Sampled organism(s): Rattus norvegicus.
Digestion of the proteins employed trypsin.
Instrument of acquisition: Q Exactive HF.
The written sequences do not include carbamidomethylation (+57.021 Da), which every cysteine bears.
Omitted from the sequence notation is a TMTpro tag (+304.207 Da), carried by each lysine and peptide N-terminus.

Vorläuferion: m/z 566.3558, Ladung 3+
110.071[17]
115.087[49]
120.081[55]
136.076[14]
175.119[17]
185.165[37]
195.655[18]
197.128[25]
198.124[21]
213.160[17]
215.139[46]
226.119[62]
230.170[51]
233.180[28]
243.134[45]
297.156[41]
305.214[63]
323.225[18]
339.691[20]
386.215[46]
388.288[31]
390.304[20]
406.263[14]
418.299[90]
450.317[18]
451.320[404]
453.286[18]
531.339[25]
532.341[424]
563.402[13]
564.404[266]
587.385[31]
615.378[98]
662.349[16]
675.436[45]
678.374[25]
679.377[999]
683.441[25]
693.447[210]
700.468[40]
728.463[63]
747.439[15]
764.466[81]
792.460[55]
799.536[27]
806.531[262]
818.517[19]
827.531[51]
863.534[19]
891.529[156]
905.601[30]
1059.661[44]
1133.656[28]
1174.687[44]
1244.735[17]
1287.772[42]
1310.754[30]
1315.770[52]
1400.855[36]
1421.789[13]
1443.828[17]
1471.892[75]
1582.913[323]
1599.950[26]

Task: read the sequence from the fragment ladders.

A precursor at m/z 566.3558 with charge 3+ means a neutral mass of 1696.046 Da.

Beginning at water plus a proton (19.018), read the y ions from the C-terminus:
y1 451.320: +432.302 = K(+304.21)
y2 564.404: +113.084 = L/I
y3 693.447: +129.043 = E
y4 806.531: +113.084 = L/I
y5 905.601: +99.070 = V
From: last y ion; to: whole peptide (MH+); difference: 791.45 = a stretch of undetermined residues

b ladder (N-terminus first), start = proton (1.007):
b1 418.299: +417.292 = L/I with the terminal +304.21
b2 532.341: +114.042 = N
b3 679.377: +147.036 = M(+15.99)
b4 792.460: +113.083 = L/I
b5 891.529: +99.069 = V
b7 1133.656: +242.127 = tentatively E + L/I, order unknown
Between the last b ion and the whole peptide (MH+ - H2O): 545.39 = tentatively K(+304.21) + L/I, order unknown

The peptide comes out as INM(+15.99)LVIELK, calculated mass 1696.045 Da. The masses do not tell L from I, so that choice is not read from the ladders.

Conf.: 0.99
What each peak is:
185.165 int. LV-CO
213.160 int. LV
215.139 int. IE-CO
243.134 int. IE
305.214 whole tag
390.304 a_1+
418.299 b_1+
451.320 y_1+
532.341 b_2+
564.404 y_2+
615.378 b_3-CH4SO+
662.349 b_3-NH3+
675.436 y_3-H2O+
679.377 b_3+
693.447 y_3+
728.463 b_4-CH4SO+
764.466 a_4+
792.460 b_4+
806.531 y_4+
827.531 b_5-CH4SO+
863.534 a_5+
891.529 b_5+
905.601 y_5+
1133.656 b_7+